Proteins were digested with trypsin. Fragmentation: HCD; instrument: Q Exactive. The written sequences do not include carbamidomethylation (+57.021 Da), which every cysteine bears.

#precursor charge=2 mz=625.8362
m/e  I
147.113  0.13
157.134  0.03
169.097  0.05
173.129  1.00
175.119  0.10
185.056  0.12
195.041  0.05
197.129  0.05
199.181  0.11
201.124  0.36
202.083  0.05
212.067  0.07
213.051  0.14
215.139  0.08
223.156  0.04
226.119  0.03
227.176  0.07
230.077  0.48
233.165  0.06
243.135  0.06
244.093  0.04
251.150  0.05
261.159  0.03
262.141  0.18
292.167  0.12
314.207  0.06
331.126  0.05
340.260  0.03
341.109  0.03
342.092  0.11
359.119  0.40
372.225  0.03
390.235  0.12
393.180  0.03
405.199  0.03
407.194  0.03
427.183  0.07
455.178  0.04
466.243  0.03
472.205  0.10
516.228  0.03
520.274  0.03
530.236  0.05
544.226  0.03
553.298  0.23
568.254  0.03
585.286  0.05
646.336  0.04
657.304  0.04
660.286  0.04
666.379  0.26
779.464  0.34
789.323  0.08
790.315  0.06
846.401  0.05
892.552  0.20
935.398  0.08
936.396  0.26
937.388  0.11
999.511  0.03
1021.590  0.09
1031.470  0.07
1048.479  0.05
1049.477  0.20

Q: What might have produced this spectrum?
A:
  DNELLIYKDK (confidence 0.99)

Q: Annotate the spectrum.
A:
230.08 b(2)
359.12 b(3)
779.46 y(6)
666.38 y(5)
553.30 y(4)
892.55 y(7)
262.14 y(2)
213.05 b(2)-NH3
147.11 y(1)
390.24 y(3)
292.17 int. YK
342.09 b(3)-NH3
199.18 int. LL-CO
472.21 b(4)
1021.59 y(8)
215.14 int. EL-CO
212.07 b(2)-H2O
227.18 int. LL
243.14 int. EL
202.08 a(2)
585.29 b(5)
331.13 a(3)
455.18 b(4)-NH3
244.09 int. NE
568.25 b(5)-NH3
372.23 y(3)-H2O
341.11 b(3)-H2O
340.26 int. LLI
520.27 int. IYKD
407.19 int. YKD
Probable co-eluting peptide: SIIFEEHMDK, 2+, precursor 624.80. Ions: b(2) 201.12, b(3) 314.21, y(3) 393.18, y(4) 530.24, y(7) 935.40, y(8) 1048.48